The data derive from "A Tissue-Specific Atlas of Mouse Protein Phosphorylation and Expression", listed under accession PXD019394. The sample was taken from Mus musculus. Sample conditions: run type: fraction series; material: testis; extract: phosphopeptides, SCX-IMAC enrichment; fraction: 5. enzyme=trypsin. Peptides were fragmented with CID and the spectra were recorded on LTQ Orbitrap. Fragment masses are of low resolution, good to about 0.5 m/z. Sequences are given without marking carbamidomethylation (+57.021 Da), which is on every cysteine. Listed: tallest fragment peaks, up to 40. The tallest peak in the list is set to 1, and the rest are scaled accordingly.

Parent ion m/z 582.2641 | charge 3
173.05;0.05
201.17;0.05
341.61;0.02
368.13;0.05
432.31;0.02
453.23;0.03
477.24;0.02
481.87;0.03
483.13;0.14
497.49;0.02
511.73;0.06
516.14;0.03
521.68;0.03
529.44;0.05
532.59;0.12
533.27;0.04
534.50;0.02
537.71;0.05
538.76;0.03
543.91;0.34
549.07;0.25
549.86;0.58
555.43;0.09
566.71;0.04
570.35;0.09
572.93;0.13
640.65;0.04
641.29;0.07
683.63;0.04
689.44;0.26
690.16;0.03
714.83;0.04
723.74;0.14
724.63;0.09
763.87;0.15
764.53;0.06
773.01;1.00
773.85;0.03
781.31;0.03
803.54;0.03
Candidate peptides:
1. TVS(ph)PAKEETS(ph)PPLTK | likely, 80%
2. TVS(ph)PAKEET(ph)SPPLTK | long shot, 5%
From protein: Treslin (Ticrr, Q8BQ33); Protein's organism: Mus musculus; Observed mass: 1743.770 Da
Peak annotations for the first candidate: y13++ = 773.01 | p-H3PO4+++ = 549.86 | y12++ = 689.44 | y14+++ = 549.07 | y13-H2O++ = 763.87 | y13-H3PO4+++ = 483.13 | y13-H3PO4++ = 723.74 | y9-H2O++ or y9-NH3++ = 532.59 | y5 = 555.43 | b2 = 201.17 | b3 = 368.13